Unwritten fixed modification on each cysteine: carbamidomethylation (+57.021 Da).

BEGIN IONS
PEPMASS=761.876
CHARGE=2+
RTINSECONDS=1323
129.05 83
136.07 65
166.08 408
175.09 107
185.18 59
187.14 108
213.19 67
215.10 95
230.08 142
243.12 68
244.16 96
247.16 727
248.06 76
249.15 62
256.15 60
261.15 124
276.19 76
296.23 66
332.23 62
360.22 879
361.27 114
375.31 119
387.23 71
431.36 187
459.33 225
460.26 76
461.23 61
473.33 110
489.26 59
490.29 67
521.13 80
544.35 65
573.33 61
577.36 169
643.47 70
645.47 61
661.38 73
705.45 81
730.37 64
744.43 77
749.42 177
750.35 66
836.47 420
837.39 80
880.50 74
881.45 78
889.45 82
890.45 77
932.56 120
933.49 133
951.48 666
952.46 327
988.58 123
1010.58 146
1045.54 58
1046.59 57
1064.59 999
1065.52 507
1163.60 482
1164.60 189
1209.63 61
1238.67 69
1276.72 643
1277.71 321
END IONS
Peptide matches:
  VM(ox)LVLDSGDSDVTR - 99%
Mods: oxidation on M2
Calculated mass: 1521.7345 Da
Share of listed intensity explained: 71%
Taxon: Nitrosopumilus maritimus
Precursor neutral mass: 1521.737 Da
Residues whose order the peaks leave open: V1-M2, G8-D9
Ions assigned:
  175.09 y(1) +R
  276.19 y(2) +T
  375.31 y(3) +V
  490.29 y(4) +D
  577.36 y(5) +S
  749.42 y(7) +GD
  836.47 y(8) +S
  951.48 y(9) +D
  1064.59 y(10) +L
  1163.60 y(11) +V
  1276.72 y(12) +L
  247.16 b(2) +VM(ox)
  360.22 b(3) +L
  459.33 b(4) +V
  473.33 y(4)-NH3
  933.49 y(9)-H2O
  573.33 y(11)-H2O(2+)
  332.23 a(3)
  431.36 a(4)
  544.35 a(5)
  361.27 b(3) 13C
  460.26 b(4) 13C
  750.35 y(7) 13C
  837.39 y(8) 13C
  952.46 y(9) 13C
  1065.52 y(10) 13C
  1164.60 y(11) 13C
  1277.71 y(12) 13C

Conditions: Sample organism: Nitrosopumilus maritimus SCM1. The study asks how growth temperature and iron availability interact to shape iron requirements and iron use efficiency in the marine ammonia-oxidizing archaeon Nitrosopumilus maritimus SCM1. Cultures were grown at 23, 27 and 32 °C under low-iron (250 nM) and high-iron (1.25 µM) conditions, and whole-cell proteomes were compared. Experimental condition: strain: SCM1; material: whole cells; medium: trace metal clean medium with 1 mM ammonia. The protease used was trypsin. What were the spectra measured on? Orbitrap Fusion. MS2 resolution: low (0.5 m/z tolerance).